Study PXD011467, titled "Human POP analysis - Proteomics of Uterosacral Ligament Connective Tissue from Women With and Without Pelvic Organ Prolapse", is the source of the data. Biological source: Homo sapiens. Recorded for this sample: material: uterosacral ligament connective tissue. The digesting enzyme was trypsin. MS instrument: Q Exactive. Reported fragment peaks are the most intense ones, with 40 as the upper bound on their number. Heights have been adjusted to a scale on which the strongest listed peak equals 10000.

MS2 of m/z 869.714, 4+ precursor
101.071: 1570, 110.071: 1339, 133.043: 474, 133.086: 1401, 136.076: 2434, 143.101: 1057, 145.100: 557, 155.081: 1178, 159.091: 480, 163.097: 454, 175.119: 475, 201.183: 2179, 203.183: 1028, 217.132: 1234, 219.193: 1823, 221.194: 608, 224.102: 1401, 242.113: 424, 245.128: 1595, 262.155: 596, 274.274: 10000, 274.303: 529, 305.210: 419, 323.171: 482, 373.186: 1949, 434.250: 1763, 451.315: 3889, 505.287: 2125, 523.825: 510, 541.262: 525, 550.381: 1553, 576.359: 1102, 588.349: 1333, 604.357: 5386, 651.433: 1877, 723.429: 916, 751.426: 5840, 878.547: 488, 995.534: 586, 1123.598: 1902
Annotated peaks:
451.32	y1+
550.38	y2+
651.43	y3+
878.55	y5+
434.25	b1+
505.29	b2+
604.36	b3+
751.43	b4+
995.53	b6+
1123.60	b7+
576.36	a3+
723.43	a4+
155.08	int(PG)
217.13	int(FP-CO)
224.10	int(PGS-H2O)
242.11	int(PGS)
245.13	int(FP)
373.19	int(PFQ)
101.07	imm Q
133.04	imm C(cam)
305.21	whole tag
Putative peptide: [+304.2054]-EAVFPFQPGSVAEVC[+57.0215]ITFDQANLTVK[+304.2054] (highly likely, 90%)
Modified residues: an iTRAQ 8-plex tag on the N-terminus, carbamidomethylation on C15 and an iTRAQ 8-plex tag on K26 | Calculated monoisotopic mass: 3474.8319 Da | Explained intensity: 58% | Source protein: Galectin-1 (LGALS1, P09382) | Location: 75-100 | Protein's organism: Homo sapiens | Order taken from the database: P5-F6, P8-A21, N22-L23